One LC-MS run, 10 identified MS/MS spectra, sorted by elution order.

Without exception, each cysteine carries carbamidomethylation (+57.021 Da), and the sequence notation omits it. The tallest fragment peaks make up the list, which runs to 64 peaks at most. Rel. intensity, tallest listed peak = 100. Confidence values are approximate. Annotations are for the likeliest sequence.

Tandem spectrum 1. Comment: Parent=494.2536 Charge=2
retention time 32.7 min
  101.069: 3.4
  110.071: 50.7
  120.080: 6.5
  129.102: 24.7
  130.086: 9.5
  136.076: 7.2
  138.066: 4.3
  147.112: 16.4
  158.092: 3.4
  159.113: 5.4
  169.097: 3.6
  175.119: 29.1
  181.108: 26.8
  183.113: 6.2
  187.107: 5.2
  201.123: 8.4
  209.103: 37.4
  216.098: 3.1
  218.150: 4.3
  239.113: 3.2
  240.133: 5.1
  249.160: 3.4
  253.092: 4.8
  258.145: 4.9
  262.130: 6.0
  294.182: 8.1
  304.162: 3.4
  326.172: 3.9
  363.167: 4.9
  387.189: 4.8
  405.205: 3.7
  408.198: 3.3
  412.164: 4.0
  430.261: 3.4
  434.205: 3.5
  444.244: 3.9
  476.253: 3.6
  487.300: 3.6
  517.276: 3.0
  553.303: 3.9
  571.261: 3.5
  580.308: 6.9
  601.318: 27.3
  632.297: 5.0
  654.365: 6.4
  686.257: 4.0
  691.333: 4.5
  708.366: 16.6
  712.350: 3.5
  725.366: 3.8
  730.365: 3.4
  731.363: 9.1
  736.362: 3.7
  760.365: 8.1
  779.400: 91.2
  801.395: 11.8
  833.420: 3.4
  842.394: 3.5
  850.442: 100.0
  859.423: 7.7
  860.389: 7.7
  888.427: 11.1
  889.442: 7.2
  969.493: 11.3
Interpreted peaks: 101.069 = imm Q, 110.071 = imm H, 136.076 = imm Y, 158.092 = y(1)-NH3, 175.119 = y(1), 181.108 = a(2), 209.103 = b(2), 262.130 = b(3)-H2O, 304.162 = y(2), 363.167 = AQY internal, 408.198 = b(4), 434.205 = AAQY internal, 476.253 = AQYI internal, 571.261 = b(5), 580.308 = y(4), 691.333 = y(5)-NH3, 708.366 = y(5), 779.400 = y(6), 833.420 = y(7)-NH3, 850.442 = y(7)
Call: HAAQYIER
Confidence: secure
PTMs: none

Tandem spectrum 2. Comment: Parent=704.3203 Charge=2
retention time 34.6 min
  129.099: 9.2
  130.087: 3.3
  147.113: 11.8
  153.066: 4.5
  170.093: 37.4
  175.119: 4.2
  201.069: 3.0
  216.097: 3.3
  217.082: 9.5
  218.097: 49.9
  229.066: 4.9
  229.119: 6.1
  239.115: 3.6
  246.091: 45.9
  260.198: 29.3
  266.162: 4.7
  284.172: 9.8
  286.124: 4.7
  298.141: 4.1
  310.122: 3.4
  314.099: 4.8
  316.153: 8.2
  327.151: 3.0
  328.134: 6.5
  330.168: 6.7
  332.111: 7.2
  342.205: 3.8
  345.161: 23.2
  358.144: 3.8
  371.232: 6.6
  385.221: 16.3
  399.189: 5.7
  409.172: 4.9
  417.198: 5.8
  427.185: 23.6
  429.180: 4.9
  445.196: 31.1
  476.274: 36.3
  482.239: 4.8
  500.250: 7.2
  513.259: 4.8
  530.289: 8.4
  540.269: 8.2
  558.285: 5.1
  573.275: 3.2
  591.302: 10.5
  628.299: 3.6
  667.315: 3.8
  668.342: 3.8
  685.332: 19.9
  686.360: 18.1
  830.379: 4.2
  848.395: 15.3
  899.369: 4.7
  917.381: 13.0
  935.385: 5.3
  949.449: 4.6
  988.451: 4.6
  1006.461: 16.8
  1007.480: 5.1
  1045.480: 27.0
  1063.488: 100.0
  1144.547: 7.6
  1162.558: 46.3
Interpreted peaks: 130.087 = y(1)-NH3, 147.113 = y(1), 216.097 = GGT internal, 217.082 = DT internal, 218.097 = a(2), 229.066 = b(2)-NH3, 239.115 = TH internal, 246.091 = b(2), 266.162 = y(2)-H2O, 284.172 = y(2), 327.151 = b(3)-H2O, 328.134 = b(3)-NH3, 345.161 = b(3), 385.221 = y(3), 482.239 = y(4)-H2O, 500.250 = y(4), 573.275 = y(11)-NH3++, 628.299 = y(5), 667.315 = y(6)-H2O, 685.332 = y(6), 830.379 = y(7)-H2O, 848.395 = y(7), 949.449 = y(8), 988.451 = y(9)-H2O, 1006.461 = y(9), 1045.480 = y(10)-H2O, 1063.488 = y(10), 1144.547 = y(11)-H2O, 1162.558 = y(11)
Call: NMVGGTYGQDTHK
Confidence: secure
PTMs: none

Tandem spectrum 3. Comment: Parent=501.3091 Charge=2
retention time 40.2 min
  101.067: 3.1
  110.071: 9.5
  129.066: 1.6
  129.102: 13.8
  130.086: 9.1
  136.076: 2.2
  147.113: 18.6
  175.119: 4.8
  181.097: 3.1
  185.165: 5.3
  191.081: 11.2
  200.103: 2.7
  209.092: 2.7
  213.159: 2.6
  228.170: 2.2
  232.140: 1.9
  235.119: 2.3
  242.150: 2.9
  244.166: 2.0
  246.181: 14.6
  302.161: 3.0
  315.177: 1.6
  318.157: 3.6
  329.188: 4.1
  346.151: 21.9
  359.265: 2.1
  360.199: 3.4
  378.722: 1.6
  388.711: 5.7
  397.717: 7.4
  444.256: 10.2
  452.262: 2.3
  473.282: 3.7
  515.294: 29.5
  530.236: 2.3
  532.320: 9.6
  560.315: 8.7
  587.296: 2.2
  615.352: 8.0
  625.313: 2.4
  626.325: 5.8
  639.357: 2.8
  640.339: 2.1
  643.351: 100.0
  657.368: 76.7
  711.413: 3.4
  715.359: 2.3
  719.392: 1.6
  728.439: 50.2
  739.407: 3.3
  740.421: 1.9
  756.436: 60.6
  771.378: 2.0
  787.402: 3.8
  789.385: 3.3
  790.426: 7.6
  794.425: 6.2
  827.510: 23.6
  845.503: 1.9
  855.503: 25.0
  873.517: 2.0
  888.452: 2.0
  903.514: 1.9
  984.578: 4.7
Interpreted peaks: 129.102 = y(1)-H2O, 130.086 = y(1)-NH3, 147.113 = y(1), 185.165 = IV-CO internal, 200.103 = AQ internal, 213.159 = IV internal, 228.170 = y(2)-H2O, 242.150 = QI internal, 244.166 = y(4)++, 246.181 = y(2), 359.265 = y(3), 378.722 = b(7)++, 444.256 = b(4), 515.294 = b(5), 615.352 = a(6), 626.325 = b(6)-NH3, 643.351 = b(6), 728.439 = a(7), 739.407 = b(7)-NH3, 756.436 = b(7), 827.510 = a(8), 845.503 = y(8), 855.503 = b(8)
Call: RSTVAQIVK
Confidence: secure
PTMs: none

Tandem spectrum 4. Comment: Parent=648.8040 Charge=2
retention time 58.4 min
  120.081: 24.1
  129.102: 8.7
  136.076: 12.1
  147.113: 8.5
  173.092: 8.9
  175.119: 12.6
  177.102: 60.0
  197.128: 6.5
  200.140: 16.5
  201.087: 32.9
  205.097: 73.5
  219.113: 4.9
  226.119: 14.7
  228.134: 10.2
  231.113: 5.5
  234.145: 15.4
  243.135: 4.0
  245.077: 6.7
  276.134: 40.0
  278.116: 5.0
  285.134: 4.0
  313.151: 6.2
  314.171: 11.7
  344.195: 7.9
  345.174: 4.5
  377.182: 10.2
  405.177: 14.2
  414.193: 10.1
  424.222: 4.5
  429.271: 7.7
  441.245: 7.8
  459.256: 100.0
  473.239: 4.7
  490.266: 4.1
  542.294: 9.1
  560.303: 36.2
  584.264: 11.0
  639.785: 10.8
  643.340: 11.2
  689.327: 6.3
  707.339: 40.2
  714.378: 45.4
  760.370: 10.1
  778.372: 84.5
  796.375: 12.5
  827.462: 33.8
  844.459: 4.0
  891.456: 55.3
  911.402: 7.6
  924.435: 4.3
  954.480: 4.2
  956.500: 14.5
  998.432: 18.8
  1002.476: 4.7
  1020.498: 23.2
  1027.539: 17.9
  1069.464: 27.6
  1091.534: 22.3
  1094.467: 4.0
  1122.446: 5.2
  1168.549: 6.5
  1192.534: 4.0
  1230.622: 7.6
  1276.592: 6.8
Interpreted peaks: 120.081 = imm F, 175.119 = y(1), 200.140 = a(2), 228.134 = b(2), 778.372 = y(6)-H2O, 796.375 = y(6), 911.402 = y(7), 998.432 = y(8), 1069.464 = y(9)
Call: NLASDSFCQVR
Confidence: secure
PTMs: only the fixed ones
Probable co-eluting peptide: GFAELAM[+15.9949]TPQSK [z=2] - 147.113 = y(1), 205.097 = b(2), 234.145 = y(2), 276.134 = b(3), 405.177 = b(4), 459.256 = y(4), 560.303 = y(5), 707.339 = y(6), 891.456 = y(8), 1020.498 = y(9), 1091.534 = y(10)

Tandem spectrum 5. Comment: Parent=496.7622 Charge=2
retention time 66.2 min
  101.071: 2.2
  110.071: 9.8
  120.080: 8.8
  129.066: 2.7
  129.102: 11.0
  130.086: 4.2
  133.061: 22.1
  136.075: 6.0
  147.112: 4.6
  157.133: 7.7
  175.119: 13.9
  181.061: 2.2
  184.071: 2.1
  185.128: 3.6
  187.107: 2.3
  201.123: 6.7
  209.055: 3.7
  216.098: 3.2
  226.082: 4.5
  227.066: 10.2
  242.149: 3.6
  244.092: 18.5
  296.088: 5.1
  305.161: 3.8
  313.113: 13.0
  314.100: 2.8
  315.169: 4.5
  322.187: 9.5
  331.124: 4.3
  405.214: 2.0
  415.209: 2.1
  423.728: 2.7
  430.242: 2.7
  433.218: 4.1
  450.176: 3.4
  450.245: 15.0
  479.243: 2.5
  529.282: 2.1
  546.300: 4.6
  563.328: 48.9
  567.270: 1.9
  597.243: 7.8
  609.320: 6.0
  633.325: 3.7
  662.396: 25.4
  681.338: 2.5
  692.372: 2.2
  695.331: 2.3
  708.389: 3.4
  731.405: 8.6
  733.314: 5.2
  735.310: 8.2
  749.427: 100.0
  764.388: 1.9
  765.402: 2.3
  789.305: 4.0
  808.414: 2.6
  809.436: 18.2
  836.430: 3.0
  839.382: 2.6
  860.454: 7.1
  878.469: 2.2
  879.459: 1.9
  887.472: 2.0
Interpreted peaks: 101.071 = imm Q, 120.080 = imm F, 175.119 = y(1), 187.107 = SV internal, 216.098 = a(2), 226.082 = b(2)-H2O, 227.066 = b(2)-NH3, 242.149 = LQ internal, 244.092 = b(2), 305.161 = y(2)-NH3, 313.113 = b(3)-H2O, 314.100 = b(3)-NH3, 322.187 = y(2), 331.124 = b(3), 430.242 = y(7)-H2O++, 433.218 = y(3)-NH3, 450.245 = y(3), 546.300 = y(4)-NH3, 563.328 = y(4), 662.396 = y(5), 749.427 = y(6), 860.454 = y(7)-NH3
Call: DQSVLQFR
Confidence: secure
PTMs: none

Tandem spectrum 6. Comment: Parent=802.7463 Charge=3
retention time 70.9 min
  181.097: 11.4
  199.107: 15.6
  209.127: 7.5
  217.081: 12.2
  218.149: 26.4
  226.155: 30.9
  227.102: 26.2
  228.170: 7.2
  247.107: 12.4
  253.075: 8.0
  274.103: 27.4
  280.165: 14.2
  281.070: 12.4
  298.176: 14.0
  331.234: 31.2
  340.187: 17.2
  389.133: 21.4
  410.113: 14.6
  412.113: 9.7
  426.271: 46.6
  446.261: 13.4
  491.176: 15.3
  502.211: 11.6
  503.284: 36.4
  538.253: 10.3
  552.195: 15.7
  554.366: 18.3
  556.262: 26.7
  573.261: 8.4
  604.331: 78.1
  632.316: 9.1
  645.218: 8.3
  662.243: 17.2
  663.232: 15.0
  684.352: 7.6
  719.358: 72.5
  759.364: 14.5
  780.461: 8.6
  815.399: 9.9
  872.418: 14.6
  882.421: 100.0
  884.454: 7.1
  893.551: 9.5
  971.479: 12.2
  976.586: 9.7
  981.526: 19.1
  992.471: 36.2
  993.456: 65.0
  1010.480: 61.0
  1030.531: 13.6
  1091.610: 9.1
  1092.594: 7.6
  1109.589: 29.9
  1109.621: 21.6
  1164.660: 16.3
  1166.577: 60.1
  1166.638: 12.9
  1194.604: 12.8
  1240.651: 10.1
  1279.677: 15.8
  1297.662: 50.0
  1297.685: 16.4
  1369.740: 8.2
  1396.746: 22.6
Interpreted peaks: 181.097 = PT-H2O internal, 199.107 = PT internal, 209.127 = b(2)-NH3, 217.081 = TD internal, 218.149 = y(2), 226.155 = b(2), 227.102 = PE internal, 228.170 = VK internal, 274.103 = DTG internal, 280.165 = PTV-H2O internal, 298.176 = PTV internal, 331.234 = y(3), 340.187 = PEL internal, 389.133 = DTGD internal, 426.271 = b(4), 446.261 = y(4), 503.284 = y(5), 554.366 = b(5), 556.262 = PELTD internal, 604.331 = y(6), 719.358 = y(7), 780.461 = b(7), 882.421 = y(8), 893.551 = b(8), 976.586 = b(9)-H2O, 992.471 = y(9)-H2O, 993.456 = y(9)-NH3, 1010.480 = y(9), 1091.610 = b(10)-H2O, 1092.594 = b(10)-NH3, 1109.621 = b(10), 1166.577 = y(11), 1240.651 = b(11), 1279.677 = b(12)-H2O, 1297.685 = b(12), 1396.746 = b(13)
Call: KPTVKPELTDMGVQYDTGDLAK
Confidence: secure
PTMs: none

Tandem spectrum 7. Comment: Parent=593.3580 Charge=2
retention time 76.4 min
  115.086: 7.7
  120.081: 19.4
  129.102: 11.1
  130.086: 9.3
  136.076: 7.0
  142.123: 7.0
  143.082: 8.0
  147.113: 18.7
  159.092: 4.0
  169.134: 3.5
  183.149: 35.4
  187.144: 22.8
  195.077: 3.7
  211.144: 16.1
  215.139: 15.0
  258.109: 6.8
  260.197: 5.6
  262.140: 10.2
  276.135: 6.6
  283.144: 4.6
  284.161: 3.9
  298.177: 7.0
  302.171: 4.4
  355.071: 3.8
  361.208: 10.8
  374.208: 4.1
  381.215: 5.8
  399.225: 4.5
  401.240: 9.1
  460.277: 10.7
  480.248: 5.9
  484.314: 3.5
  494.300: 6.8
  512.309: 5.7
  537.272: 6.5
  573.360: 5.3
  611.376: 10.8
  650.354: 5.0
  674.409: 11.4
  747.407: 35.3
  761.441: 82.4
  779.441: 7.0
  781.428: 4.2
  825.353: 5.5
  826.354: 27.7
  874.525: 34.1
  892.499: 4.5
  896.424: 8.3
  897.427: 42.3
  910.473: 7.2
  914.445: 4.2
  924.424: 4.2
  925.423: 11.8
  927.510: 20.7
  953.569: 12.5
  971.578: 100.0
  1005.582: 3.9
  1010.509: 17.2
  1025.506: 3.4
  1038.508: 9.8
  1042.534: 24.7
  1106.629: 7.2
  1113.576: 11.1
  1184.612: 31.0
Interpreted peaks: 129.102 = y(1)-H2O, 130.086 = y(1)-NH3, 147.113 = y(1), 183.149 = PL-CO internal, 187.144 = a(2), 211.144 = PL internal, 215.139 = b(2), 262.140 = y(2), 284.161 = LST-H2O internal, 298.177 = PLS internal, 302.171 = LST internal, 361.208 = y(3), 399.225 = TPLS internal, 401.240 = STIV internal, 460.277 = y(4), 484.314 = a(5), 494.300 = b(5)-H2O, 512.309 = b(5), 573.360 = y(5), 611.376 = PLSTIV internal, 674.409 = y(6), 761.441 = y(7), 874.525 = y(8), 953.569 = y(9)-H2O, 971.578 = y(9)
Call: LTPLSTIVVDK
Confidence: secure
PTMs: none
Probable co-eluting peptide: GAFYPLTGMTK [z=2] - 276.135 = b(3), 537.272 = y(5), 650.354 = y(6), 747.407 = y(7), 910.473 = y(8)

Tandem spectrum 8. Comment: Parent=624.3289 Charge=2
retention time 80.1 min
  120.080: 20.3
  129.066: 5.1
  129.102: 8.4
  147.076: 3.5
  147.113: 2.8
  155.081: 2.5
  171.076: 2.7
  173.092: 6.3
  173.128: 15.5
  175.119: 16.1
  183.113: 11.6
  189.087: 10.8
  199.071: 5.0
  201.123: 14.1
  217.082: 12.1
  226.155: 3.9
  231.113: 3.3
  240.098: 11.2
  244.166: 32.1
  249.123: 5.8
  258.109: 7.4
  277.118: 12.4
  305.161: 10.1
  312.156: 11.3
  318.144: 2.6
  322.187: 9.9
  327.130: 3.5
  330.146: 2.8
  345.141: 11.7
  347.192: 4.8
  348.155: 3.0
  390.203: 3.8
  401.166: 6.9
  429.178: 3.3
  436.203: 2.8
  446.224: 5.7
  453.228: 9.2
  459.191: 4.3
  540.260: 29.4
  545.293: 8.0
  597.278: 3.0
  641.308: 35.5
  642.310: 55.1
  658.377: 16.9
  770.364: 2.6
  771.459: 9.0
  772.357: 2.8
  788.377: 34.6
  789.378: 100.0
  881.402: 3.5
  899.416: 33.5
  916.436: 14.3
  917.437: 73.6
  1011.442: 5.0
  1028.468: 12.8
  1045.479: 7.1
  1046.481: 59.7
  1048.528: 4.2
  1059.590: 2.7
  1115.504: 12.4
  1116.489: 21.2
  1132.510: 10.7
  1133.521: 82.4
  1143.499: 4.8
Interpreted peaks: 120.080 = imm F, 129.102 = y(1)-H2O, 147.113 = y(1), 173.092 = a(2), 226.155 = y(2)-H2O, 244.166 = y(2), 330.146 = b(3)-H2O, 348.155 = b(3), 446.224 = y(4), 459.191 = b(4)-H2O, 545.293 = y(5), 658.377 = y(6), 771.459 = y(7)
Call: EAFEILVSDPK
Confidence: probable
PTMs: none

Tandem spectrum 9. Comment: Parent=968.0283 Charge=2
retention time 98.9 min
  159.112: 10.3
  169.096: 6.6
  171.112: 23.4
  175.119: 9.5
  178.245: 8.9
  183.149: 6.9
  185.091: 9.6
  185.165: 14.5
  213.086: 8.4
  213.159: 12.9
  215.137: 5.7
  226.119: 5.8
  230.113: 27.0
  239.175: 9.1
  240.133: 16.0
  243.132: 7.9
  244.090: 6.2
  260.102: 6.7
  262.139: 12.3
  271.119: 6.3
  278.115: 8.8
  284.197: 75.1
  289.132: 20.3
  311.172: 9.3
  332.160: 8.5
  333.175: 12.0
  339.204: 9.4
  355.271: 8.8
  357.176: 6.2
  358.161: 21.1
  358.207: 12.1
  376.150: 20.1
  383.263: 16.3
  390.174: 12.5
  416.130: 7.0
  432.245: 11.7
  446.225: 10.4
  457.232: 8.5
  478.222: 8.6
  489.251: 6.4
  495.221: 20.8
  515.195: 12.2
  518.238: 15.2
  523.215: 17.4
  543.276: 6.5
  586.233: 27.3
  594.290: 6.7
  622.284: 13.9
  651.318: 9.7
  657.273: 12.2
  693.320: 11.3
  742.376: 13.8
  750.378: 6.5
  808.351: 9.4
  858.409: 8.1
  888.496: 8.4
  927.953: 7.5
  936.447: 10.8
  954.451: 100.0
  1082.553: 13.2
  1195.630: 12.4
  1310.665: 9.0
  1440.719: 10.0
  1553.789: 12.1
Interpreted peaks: 171.112 = b(2), 262.139 = y(2), 284.197 = b(3), 333.175 = y(3), 355.271 = a(4), 358.161 = LED internal, 376.150 = PDY internal, 383.263 = b(4), 432.245 = y(4), 523.215 = PDYF internal, 622.284 = PDYFV internal, 693.320 = PDYFVA internal, 742.376 = y(6), 936.447 = y(8)-H2O, 954.451 = y(8), 1082.553 = y(9), 1195.630 = y(10), 1310.665 = y(11)
Call: GIIVLEDLKPDYFVADK
Confidence: secure
PTMs: none

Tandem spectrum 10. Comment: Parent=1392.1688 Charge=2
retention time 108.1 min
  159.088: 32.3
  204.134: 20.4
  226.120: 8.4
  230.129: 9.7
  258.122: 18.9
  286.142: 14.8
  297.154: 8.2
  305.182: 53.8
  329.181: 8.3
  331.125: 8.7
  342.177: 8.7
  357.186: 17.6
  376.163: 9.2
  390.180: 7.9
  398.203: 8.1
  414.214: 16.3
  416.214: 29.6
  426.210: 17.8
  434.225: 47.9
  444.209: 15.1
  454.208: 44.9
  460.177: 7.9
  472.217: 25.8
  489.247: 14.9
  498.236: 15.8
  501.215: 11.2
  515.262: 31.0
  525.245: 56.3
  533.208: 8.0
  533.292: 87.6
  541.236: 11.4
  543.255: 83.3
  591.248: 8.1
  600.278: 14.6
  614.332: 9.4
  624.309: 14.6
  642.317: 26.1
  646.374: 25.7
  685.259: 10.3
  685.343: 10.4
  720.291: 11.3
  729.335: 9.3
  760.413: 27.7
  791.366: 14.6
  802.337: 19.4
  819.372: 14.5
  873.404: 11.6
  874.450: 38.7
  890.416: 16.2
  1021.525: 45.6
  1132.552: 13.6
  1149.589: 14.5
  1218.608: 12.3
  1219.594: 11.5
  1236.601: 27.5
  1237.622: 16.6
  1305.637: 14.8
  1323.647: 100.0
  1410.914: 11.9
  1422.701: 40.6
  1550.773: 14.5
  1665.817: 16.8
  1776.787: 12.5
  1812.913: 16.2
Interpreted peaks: 204.134 = y(2), 230.129 = WA-CO internal, 258.122 = WA internal, 286.142 = b(3), 305.182 = y(3), 331.125 = SDQ internal, 342.177 = NQV internal, 376.163 = FNN internal, 414.214 = GVWA internal, 416.214 = y(4)-H2O, 434.225 = y(4), 454.208 = b(4)-H2O, 472.217 = b(4), 489.247 = FNQV internal, 515.262 = a(5), 525.245 = b(5)-H2O, 533.292 = y(5), 543.255 = b(5), 614.332 = a(6), 624.309 = b(6)-H2O, 642.317 = b(6), 646.374 = y(6), 760.413 = y(7), 874.450 = y(8), 1021.525 = y(9), 1132.552 = y(10)-NH3, 1149.589 = y(10), 1218.608 = y(11)-H2O, 1219.594 = y(11)-NH3, 1236.601 = y(11), 1305.637 = y(12)-H2O, 1323.647 = y(12), 1422.701 = y(13), 1550.773 = y(14)
Call: EGVWAVSDQFNQVSSQFNNIVETGK
Confidence: secure
PTMs: none

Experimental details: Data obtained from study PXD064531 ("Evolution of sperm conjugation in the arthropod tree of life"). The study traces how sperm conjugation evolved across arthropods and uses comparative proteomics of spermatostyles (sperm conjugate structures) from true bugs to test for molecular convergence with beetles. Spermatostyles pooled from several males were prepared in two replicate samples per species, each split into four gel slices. Sample details: organism: Cuerna striata; material: spermatostyles (pooled from several males); extract: SDS-PAGE gel slice, in-gel tryptic digest; fraction: gel slice 2. Proteolysis was carried out with trypsin. Instrument = Orbitrap Fusion Lumos.